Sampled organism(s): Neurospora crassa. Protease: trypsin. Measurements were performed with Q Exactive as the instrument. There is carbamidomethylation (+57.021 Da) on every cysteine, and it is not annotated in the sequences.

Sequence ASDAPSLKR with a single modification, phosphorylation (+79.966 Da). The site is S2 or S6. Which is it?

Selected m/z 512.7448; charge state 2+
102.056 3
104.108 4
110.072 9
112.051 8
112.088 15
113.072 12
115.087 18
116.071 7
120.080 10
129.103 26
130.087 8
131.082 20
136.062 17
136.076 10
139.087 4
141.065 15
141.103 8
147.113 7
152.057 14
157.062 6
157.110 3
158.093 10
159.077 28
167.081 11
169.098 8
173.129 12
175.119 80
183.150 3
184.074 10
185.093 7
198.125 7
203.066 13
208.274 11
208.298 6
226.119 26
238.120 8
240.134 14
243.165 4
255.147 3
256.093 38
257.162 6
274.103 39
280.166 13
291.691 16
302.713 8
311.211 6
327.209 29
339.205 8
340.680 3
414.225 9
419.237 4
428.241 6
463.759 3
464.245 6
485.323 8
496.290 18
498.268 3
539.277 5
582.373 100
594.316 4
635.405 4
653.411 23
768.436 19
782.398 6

There is a fit between b2 at 159.077, b3 at 274.103 and y5²⁺ at 340.680 and S6, and none between b2 at 159.077, b3 at 274.103 and y5²⁺ at 340.680 and S2. The modification lies on S6, hence ASDAPS(ph)LKR.

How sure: confident
Fragment matches:
- 582.373: y5-H3PO4
- 175.119: y1
- 274.103: b3
- 256.093: b3-H2O
- 327.209: y6-H3PO4²⁺
- 159.077: b2
- 653.411: y6-H3PO4
- 131.082: a2
- 768.436: y7-H3PO4
- 291.691: y5-H3PO4²⁺
- 141.065: b2-H2O
- 112.088: immonium R-NH3
- 203.066: int. SD
- 158.093: y1-NH3
- 485.323: y4-H3PO4
- 169.098: int. AP
- 141.103: int. AP-CO
- 428.241: y8-H3PO4²⁺
- 243.165: y4-H3PO4²⁺
- 340.680: y5²⁺
- 157.110: y1-H2O
- 463.759: parent-H3PO4²⁺